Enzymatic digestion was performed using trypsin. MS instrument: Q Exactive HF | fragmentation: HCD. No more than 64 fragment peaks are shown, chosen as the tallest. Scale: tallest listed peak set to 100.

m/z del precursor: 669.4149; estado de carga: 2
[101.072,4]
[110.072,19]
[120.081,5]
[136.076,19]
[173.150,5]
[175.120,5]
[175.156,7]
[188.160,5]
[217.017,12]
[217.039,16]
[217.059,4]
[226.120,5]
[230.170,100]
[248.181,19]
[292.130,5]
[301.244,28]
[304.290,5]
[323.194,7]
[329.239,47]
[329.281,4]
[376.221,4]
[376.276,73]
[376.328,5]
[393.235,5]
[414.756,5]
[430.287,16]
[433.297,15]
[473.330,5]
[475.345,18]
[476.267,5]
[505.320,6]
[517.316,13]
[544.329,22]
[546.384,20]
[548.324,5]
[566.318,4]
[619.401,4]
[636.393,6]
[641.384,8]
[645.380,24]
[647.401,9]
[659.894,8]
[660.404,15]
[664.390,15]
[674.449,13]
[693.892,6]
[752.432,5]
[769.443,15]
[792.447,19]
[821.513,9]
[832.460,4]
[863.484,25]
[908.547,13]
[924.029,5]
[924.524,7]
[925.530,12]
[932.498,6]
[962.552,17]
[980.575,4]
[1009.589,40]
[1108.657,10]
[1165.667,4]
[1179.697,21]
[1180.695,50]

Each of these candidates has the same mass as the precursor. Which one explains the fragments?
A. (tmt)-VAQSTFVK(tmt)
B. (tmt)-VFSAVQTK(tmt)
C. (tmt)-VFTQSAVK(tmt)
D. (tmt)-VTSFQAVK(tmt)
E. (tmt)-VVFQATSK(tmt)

D fits best. Matches (b and y ions) = 6 for A, 4 for B, 8 for C, 13 for D and 4 for E.

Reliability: 0.99
What each peak is:
y1 +K(tmt) 376.276
y2 +V 475.345
y3 +A 546.384
y5 +FQ 821.513
y6 +S 908.547
y7 +T 1009.589
b1 +(tmt)-V 329.239
b2 +T 430.287
b3 +S 517.316
b4 +F 664.390
b5 +Q 792.447
b6 +A 863.484
b7 +V 962.552
a1 301.244
a4 636.393
prec-H2O²⁺ 660.404
imm Q 101.072
imm F 120.081
tag ion 230.170
Apparently also in the isolation window: (tmt)-NSLPQYQATMPDGK(tmt) (3+), giving y2 433.297, b3 544.329, y3 548.324, b4 641.384, y4 645.380, b5 769.443